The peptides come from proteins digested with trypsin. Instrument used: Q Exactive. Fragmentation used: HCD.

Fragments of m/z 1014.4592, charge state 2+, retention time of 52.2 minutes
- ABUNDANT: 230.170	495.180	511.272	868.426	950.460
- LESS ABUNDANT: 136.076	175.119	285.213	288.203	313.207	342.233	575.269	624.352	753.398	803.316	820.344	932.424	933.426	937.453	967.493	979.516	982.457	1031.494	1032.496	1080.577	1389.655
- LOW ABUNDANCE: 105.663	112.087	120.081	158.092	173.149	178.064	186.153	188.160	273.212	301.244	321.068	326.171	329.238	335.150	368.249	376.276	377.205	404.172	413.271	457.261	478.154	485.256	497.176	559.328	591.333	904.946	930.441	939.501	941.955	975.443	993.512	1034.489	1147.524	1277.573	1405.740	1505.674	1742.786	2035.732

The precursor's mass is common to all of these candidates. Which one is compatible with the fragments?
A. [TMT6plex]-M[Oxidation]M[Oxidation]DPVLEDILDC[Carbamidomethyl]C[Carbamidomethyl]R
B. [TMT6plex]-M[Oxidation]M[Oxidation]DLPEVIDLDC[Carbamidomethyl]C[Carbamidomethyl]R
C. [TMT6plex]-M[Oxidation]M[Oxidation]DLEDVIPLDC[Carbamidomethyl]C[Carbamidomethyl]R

C = [TMT6plex]-M[Oxidation]M[Oxidation]DLEDVIPLDC[Carbamidomethyl]C[Carbamidomethyl]R. The b and y ion matches total 5 for A, 5 for B and 9 for C.

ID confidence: 0.99
Identified fragments: imm(R-NH3) 112.087, y1-NH3 158.092, y1 175.119, cleaved tag 230.170, PLD internal 326.171, y2 335.150, b1 377.205, y3-NH3 478.154, y3 495.180, b3-CH4SO 575.269, y6-NH3 803.316, y6 820.344, b6-CH4SO 932.424, y7 933.426, prec-CH4SO++ 982.457, b7-CH4SO 1031.494, y8 1032.496, y9 1147.524, y11 1389.655